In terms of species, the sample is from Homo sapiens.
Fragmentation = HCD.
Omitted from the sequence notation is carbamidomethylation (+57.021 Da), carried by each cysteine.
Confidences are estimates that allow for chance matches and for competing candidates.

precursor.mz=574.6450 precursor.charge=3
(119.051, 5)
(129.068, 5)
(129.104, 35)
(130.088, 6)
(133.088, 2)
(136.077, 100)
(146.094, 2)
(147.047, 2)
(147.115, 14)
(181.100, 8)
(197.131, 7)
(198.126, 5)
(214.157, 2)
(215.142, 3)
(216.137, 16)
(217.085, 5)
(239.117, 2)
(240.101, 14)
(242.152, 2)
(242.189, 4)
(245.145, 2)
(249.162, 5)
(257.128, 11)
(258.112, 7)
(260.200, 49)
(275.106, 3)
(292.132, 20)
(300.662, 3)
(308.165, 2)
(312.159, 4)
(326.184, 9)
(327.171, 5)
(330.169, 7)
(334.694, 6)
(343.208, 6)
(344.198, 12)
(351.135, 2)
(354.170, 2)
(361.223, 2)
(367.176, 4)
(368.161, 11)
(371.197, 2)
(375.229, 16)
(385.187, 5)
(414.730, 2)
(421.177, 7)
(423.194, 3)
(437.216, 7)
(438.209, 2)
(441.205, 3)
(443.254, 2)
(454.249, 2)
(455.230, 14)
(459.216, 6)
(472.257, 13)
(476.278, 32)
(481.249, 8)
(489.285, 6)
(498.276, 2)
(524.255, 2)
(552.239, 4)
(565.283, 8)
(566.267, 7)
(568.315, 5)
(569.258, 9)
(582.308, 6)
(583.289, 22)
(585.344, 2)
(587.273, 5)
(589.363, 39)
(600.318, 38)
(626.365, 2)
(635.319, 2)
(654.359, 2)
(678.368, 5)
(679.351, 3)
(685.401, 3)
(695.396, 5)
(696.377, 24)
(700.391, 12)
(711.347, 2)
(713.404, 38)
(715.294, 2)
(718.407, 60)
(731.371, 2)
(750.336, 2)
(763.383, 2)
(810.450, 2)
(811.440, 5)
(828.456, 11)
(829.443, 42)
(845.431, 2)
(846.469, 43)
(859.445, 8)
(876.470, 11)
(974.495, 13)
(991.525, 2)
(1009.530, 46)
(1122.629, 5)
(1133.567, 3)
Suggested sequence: SKQQQIYQELTDLK (prob. 0.99)
Modifications: none; Mass error: +7.9 ppm; Share of listed intensity explained: 82%; From protein: C-type lectin domain family 4 member M (CLEC4M, Q9H2X3); Position in protein: 245-258
What each peak is: 129.104 (y1-H2O) | 130.088 (y1-NH3) | 136.077 (immonium Y) | 147.115 (y1) | 197.131 (internal-LT-H2O) | 198.126 (b2-H2O) | 214.157 (internal-QI-CO) | 215.142 (internal-LT) | 216.137 (b2) | 217.085 (internal-TD) | 240.101 (internal-QE-H2O) | 242.152 (internal-QI) | 242.189 (y2-H2O) | 257.128 (internal-QQ) | 258.112 (internal-QE) | 260.200 (y2) | 292.132 (internal-YQ) | 300.662 (b5 2+) | 312.159 (internal-LTD-H2O) | 326.184 (b3-H2O) | 327.171 (b3-NH3) | 330.169 (internal-LTD) | 344.198 (b3) | 371.197 (internal-QEL) | 375.229 (y3) | 385.187 (internal-QQQ) | 414.730 (y7-H2O 2+) | 421.177 (internal-YQE) | 443.254 (internal-LTDL) | 454.249 (b4-H2O) | 455.230 (b4-NH3) | 459.216 (internal-ELTD) | 472.257 (b4) | 476.278 (y4) | 498.276 (internal-QQQI) | 582.308 (b5-H2O) | 583.289 (b5-NH3) | 589.363 (y5) | 600.318 (b5) | 695.396 (b6-H2O) | 696.377 (b6-NH3) | 700.391 (y6-H2O) | 713.404 (b6) | 718.407 (y6) | 828.456 (y7-H2O) | 829.443 (y7-NH3) | 846.469 (y7) | 859.445 (b7-NH3) | 876.470 (b7) | 991.525 (y8-H2O) | 1009.530 (y8) | 1122.629 (y9) | 1133.567 (b9)